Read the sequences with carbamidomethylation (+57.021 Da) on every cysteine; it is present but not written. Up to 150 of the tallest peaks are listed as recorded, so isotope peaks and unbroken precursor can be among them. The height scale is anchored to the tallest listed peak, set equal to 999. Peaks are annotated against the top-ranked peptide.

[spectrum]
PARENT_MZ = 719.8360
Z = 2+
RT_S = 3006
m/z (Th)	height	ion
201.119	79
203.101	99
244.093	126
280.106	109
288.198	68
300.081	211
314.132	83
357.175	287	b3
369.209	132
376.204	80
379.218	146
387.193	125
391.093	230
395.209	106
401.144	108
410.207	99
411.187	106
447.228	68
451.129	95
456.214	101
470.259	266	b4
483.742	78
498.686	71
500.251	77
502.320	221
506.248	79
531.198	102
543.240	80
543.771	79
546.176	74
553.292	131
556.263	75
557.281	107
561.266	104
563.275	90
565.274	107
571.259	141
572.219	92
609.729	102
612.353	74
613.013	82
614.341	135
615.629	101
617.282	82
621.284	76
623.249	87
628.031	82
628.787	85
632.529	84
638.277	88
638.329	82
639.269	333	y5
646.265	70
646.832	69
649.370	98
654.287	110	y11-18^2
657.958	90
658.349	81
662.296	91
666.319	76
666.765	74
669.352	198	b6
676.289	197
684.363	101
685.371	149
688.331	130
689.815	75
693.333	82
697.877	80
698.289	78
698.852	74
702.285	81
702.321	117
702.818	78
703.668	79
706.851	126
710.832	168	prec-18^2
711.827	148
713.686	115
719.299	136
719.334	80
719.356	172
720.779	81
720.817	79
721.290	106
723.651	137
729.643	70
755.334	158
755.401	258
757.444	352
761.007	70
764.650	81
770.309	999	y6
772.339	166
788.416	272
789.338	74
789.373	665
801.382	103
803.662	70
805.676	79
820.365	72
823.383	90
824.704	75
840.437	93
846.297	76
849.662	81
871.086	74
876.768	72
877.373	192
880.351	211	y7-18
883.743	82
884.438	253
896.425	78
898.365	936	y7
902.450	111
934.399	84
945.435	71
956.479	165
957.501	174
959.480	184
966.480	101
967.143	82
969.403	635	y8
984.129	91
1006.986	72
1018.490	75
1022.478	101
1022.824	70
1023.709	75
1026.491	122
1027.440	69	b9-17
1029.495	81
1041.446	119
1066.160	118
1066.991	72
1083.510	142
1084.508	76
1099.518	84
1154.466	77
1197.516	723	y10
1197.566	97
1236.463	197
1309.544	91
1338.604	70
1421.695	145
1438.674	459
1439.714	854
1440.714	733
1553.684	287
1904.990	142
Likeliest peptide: LQDLAQMEDYGR
Probability: 0.99
Modified residues: none
Chemical formula: C60H95N17O22S
Theoretical neutral mass: 1437.6558 Da
Precursor error: +1.1 ppm
Explained intensity: 22%
Bonds covered: 6 of 11
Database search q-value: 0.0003
Precursor neutral mass: 1437.657 Da
Residues whose order the peaks leave open: L1-Q2, E8-R12

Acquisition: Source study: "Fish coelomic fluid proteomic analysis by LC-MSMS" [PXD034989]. Enzymatic digestion was performed using trypsin. The mass spectrometer used for acquisition was timsTOF Pro.